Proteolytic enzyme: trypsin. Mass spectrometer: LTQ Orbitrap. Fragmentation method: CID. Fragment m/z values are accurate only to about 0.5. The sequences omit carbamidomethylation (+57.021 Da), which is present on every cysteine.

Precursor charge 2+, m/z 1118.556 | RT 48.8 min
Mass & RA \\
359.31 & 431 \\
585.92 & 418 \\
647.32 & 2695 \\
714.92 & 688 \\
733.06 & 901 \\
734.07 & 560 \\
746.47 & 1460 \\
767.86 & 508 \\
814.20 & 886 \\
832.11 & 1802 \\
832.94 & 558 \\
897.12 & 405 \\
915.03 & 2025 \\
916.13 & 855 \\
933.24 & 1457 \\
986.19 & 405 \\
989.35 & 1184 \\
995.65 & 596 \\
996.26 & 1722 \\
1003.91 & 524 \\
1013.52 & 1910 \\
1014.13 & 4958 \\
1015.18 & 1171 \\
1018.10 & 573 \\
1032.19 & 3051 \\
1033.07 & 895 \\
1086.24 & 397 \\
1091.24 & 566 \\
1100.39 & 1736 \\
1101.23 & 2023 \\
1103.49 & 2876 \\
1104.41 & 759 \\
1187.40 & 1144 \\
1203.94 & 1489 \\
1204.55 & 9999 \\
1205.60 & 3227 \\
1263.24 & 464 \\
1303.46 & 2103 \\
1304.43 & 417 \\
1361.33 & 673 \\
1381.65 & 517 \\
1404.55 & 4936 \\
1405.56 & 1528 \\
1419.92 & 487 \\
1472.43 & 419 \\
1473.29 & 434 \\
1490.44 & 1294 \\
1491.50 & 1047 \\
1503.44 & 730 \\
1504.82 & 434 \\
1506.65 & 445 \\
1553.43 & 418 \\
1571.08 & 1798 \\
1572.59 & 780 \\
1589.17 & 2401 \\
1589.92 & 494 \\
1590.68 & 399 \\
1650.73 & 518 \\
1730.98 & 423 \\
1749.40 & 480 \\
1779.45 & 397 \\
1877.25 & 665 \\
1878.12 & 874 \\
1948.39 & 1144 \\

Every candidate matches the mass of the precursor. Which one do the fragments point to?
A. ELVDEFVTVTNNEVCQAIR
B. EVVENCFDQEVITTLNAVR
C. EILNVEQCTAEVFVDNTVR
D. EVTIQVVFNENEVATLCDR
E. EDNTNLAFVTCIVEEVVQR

Choose A, ELVDEFVTVTNNEVCQAIR. The b and y ions that match come to 21 for A, 3 for B, 1 for C, 5 for D and 4 for E.

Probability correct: 99%
Fragment annotation:
ion	m/z
y3	359.31
b5	585.92
y5	647.32
b6	733.06
b6 13C	734.07
y6	746.47
b7-H2O	814.20
b7	832.11
b7 13C	832.94
b8	933.24
y8	989.35
b9	1032.19
b9 13C	1033.07
y9-NH3	1086.24
y9	1103.49
y9 13C	1104.41
y10-NH3	1187.40
y10	1204.55
y10 13C	1205.60
y11	1303.46
y11 13C	1304.43
b12	1361.33
y12	1404.55
y12 13C	1405.56
b13-H2O	1472.43
b13	1490.44
b13 13C	1491.50
y13	1503.44
b14-NH3	1572.59
y14	1650.73